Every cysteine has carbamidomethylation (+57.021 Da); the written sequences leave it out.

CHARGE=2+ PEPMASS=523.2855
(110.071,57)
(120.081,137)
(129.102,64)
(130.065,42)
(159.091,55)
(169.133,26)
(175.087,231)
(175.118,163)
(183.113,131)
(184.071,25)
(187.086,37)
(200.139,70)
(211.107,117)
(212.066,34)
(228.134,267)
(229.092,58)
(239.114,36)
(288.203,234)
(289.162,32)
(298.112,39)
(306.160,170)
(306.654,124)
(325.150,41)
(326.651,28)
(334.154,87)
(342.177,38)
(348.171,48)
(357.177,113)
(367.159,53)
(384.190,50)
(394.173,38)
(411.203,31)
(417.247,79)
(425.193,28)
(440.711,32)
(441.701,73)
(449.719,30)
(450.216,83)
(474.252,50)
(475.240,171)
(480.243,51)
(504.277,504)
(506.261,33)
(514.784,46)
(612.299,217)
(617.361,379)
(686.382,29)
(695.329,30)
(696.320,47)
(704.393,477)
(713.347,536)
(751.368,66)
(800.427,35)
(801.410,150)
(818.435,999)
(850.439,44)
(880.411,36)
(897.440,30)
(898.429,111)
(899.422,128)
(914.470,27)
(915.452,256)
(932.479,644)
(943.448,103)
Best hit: INNSLSELR
Match probability: 0.99
Mods: none; Chemical formula: C43H76N14O16; Monoisotopic mass: 1044.5564 Da; Precursor error: +0.1 ppm; Explained intensity: 59%; Observed mass: 1044.556 Da; Order not shown by the fragments: none
What each peak is:
818.435: y7
932.479: y8
504.277: y4
704.393: y6
617.361: y5
228.134: b2
915.452: y8-NH3
288.203: y2
612.299: b6-NH3
175.118: y1
801.410: y7-NH3
211.107: b2-NH3
417.247: y3
200.139: a2
229.092: internal NN
325.150: b3-NH3
342.177: b3
800.427: y7-H2O
411.203: b4-H2O
686.382: y6-H2O
914.470: y8-H2O

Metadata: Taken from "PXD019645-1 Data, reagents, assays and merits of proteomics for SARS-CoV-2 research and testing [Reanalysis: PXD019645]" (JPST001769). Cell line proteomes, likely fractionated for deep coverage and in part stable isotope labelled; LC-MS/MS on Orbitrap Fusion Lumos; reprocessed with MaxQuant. Digestion was done with trypsin. Measured on Orbitrap Fusion Lumos.